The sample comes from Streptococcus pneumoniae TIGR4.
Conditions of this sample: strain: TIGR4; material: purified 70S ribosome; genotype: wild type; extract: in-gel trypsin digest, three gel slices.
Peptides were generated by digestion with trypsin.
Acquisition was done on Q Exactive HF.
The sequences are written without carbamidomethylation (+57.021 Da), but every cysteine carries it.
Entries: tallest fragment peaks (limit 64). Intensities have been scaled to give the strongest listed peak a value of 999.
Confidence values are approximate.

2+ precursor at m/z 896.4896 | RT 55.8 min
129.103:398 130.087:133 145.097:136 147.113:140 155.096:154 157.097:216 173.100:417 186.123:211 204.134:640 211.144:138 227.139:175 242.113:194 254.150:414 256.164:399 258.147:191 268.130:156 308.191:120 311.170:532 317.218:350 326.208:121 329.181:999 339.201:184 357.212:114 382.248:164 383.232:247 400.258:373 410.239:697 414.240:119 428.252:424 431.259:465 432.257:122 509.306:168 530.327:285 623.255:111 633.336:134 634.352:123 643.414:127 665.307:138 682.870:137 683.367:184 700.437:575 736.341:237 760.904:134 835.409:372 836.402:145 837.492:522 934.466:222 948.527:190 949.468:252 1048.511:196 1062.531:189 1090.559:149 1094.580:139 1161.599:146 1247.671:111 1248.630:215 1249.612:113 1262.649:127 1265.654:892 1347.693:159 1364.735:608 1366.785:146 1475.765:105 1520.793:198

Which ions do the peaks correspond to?
147.113 y1, 204.134 y2, 317.218 y3, 431.259 y4, 530.327 y5, 643.414 y6, 700.437 y7, 837.492 y8, 1094.580 y10, 1265.654 y12, 633.336 y12++, 1364.735 y13, 682.870 y13++, 1520.793 y15, 760.904 y15++, 329.181 b4, 428.252 b5, 1262.649 b13, 1475.765 b15, 129.103 y1-H2O, 130.087 y1-NH3, 186.123 y2-H2O, 414.240 y4-NH3, 948.527 y9-NH3, 1247.671 y12-H2O, 1248.630 y12-NH3, 1347.693 y13-NH3, 254.150 b3-H2O, 311.170 b4-H2O, 410.239 b5-H2O, 509.306 b6-H2O, 145.097 a2, 400.258 a5, 157.097 int(VG), 256.164 int(VGV), 258.147 int(TVG), 357.212 int(TVGV), 683.367 y13++ iso1

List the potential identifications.
ATVGVVGNEQHGLVNLGK
Assignment confidence: 99%

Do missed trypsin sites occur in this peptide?
The peptide contains none.

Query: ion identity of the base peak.
The peak at m/z 329.181 comes from b4, that is, the first 4 residues (ATVG), charge 1+.